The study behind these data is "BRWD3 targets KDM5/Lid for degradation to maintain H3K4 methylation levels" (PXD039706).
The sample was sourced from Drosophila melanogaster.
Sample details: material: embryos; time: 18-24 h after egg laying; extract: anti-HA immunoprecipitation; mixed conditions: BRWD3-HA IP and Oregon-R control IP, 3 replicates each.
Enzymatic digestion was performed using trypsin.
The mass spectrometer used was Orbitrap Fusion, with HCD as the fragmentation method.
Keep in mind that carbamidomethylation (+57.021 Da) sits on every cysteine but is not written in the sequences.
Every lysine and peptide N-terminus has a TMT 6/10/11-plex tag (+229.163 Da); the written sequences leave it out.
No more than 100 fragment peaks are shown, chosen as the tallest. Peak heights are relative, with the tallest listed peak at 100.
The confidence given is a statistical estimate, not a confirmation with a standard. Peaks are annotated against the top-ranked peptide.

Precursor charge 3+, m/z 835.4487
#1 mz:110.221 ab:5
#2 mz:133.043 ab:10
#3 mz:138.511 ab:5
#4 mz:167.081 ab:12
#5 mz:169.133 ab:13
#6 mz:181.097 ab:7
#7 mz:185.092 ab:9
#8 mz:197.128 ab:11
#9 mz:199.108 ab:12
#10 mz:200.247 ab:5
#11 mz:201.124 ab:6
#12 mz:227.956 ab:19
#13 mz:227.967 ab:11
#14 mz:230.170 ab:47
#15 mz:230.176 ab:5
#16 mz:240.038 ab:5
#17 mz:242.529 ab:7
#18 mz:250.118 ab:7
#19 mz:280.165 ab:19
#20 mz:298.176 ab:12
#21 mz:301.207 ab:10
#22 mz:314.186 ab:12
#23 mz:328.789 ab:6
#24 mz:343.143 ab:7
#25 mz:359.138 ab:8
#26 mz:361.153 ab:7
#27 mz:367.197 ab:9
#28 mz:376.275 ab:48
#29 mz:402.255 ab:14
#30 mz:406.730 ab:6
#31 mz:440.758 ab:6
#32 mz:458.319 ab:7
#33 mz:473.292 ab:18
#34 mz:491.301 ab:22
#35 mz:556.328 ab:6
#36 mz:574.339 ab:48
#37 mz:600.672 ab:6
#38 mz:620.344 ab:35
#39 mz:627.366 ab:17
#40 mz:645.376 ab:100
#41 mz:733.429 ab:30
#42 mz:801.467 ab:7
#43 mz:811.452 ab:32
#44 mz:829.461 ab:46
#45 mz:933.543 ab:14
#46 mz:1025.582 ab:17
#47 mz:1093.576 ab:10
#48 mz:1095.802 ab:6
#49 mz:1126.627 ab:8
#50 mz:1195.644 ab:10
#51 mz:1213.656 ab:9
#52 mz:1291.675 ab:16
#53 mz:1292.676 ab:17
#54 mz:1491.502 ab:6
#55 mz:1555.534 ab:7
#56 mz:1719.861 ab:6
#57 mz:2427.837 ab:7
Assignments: 133.04 imm C(cam); 167.08 int PS-H2O; 169.13 int PV-CO; 181.10 int PT-H2O; 185.09 int PS; 197.13 int PV; 199.11 int PT; 201.12 int VT; 230.17 whole tag; 280.17 int PVT-H2O; 298.18 int PVT; 301.21 b1; 343.14 int TCV-H2O; 359.14 int PTC; 361.15 int TCV; 376.28 y1; 402.26 b2; 473.29 b3; 491.30 y2; 556.33 b4-H2O; 574.34 b4; 620.34 y3; 627.37 b5-H2O; 645.38 b5; 733.43 y4; 801.47 a7; 811.45 b7-H2O; 829.46 b7; 933.54 y6; 1025.58 b9; 1093.58 y7; 1126.63 b10; 1195.64 b11-H2O; 1213.66 b11; 1291.68 y9; 1292.68 y9 13C
Sequence: ATATAPSPVTSPTCVTIEDK (prob. 99%)
Modifications: only the fixed ones; Elemental formula: C102[13C]8H184N24[15N]2O37S; Theoretical neutral mass: 2503.3246 Da; Precursor mass error: -0.1 ppm; Bonds covered: 15 of 19; Protein match: Protein phosphatase 1-binding protein Bifocal (bif, Q962F2); Taxon: Drosophila melanogaster; Measured neutral mass: 2503.324 Da